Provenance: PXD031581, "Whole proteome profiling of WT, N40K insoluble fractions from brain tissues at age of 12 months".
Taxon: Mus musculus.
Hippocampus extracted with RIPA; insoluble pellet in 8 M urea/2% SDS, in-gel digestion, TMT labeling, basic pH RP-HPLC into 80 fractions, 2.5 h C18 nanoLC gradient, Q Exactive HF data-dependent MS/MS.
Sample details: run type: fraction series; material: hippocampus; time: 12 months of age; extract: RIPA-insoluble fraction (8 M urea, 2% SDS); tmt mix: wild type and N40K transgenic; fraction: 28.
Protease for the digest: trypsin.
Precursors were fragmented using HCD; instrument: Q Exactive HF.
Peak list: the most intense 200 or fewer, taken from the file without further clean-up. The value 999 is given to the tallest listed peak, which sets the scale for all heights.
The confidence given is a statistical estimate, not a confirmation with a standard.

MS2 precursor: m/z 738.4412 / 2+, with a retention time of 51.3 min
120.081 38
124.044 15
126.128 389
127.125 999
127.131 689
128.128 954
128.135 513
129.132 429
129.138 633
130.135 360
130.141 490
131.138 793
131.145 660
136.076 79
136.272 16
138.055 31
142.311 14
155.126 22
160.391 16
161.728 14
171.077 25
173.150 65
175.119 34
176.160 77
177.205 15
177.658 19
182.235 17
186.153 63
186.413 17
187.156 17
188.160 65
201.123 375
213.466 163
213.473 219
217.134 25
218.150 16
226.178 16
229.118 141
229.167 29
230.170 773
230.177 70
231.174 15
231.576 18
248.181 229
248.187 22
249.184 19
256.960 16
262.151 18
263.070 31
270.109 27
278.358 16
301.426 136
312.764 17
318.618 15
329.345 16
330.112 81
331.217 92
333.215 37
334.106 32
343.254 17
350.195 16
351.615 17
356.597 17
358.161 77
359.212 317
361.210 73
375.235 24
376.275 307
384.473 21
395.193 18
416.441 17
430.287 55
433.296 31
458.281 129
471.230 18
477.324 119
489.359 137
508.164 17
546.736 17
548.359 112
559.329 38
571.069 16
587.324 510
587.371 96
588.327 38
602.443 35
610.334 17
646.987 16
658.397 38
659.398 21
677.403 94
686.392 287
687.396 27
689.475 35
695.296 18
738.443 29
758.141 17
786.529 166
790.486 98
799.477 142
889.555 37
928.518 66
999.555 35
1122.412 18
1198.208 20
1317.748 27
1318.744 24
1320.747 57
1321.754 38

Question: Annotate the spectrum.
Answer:
y1: 376.275
y2: 477.324
y3: 548.359
y4: 677.403
y5: 790.486
y6: 889.555
b1: 359.212
b2: 458.281
b3: 587.324
b4: 686.392
b5: 799.477
b6: 928.518
b7: 999.555
a1: 331.217
a2: 430.287
a4: 658.397
prec++: 738.443
whole tag: 230.170
tag reporter: 126.128
tag reporter: 127.125
tag reporter: 127.131
tag reporter: 128.128
tag reporter: 128.135
tag reporter: 129.132
tag reporter: 129.138
tag reporter: 130.135
tag reporter: 130.141
tag reporter: 131.138
tag reporter: 131.145
whole tag M+1: 231.174
b3 M+1: 588.327
a4 M+1: 659.398
b4 M+1: 687.396

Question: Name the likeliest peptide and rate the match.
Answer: (+229.16)-EVEVIEATK(+229.16) - confident

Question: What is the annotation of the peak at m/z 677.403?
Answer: mz=677.403; ion=y4; description=the last 4 residues (EATK), charge 1+

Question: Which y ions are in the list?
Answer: y1, y2, y3, y4, y5 and y6.